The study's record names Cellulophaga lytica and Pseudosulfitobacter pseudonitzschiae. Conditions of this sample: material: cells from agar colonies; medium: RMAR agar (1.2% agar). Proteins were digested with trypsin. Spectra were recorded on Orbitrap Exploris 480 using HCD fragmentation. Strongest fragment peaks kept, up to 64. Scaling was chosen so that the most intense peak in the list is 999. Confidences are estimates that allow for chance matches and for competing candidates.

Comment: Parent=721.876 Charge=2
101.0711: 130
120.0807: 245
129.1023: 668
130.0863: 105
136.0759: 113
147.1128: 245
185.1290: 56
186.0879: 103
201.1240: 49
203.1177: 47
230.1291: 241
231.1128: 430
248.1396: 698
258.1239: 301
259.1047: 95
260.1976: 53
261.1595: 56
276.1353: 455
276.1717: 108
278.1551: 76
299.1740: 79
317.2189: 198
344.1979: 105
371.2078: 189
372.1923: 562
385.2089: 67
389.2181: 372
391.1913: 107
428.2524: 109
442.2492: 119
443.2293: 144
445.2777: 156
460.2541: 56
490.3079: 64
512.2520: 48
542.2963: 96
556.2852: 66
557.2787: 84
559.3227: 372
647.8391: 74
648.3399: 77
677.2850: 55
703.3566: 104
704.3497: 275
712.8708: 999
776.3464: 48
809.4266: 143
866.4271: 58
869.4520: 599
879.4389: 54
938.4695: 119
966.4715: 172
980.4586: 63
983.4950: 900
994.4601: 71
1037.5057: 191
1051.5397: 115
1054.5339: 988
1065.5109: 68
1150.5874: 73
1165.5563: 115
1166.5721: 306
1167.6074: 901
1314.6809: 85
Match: QFLANFYNQGLK - near certain
Mods: none
Chemical formula: C68H99N17O18
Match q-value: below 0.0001
Source protein: alpha-L-fucosidase (Celly_0449, F0R9G2)
Protein positions: 267-278
Precursor neutral mass: 1441.737 Da
What each peak is:
* 147.1128 = y_1
* 260.1976 = y_2
* 317.2189 = y_3
* 445.2777 = y_4
* 559.3227 = y_5
* 869.4520 = y_7
* 983.4950 = y_8
* 1054.5339 = y_9
* 1167.6074 = y_10
* 1314.6809 = y_11
* 276.1353 = b_2
* 389.2181 = b_3
* 460.2541 = b_4
* 129.1023 = y_1-H2O
* 130.0863 = y_1-NH3
* 428.2524 = y_4-NH3
* 542.2963 = y_5-NH3
* 966.4715 = y_8-NH3
* 1037.5057 = y_9-NH3
* 1150.5874 = y_10-NH3
* 258.1239 = b_2-H2O
* 259.1047 = b_2-NH3
* 371.2078 = b_3-H2O
* 372.1923 = b_3-NH3
* 442.2492 = b_4-H2O
* 443.2293 = b_4-NH3
* 556.2852 = b_5-H2O
* 557.2787 = b_5-NH3
* 703.3566 = b_6-H2O
* 866.4271 = b_7-H2O
* 980.4586 = b_8-H2O
* 1165.5563 = b_10-H2O
* 101.0711 = a_1
* 248.1396 = a_2
* 712.8708 = precursor-H2O++
* 185.1290 = internal-LA
* 186.0879 = internal-AN
* 261.1595 = internal-FL
* 299.1740 = internal-LAN
* 120.0807 = immonium F
* 136.0759 = immonium Y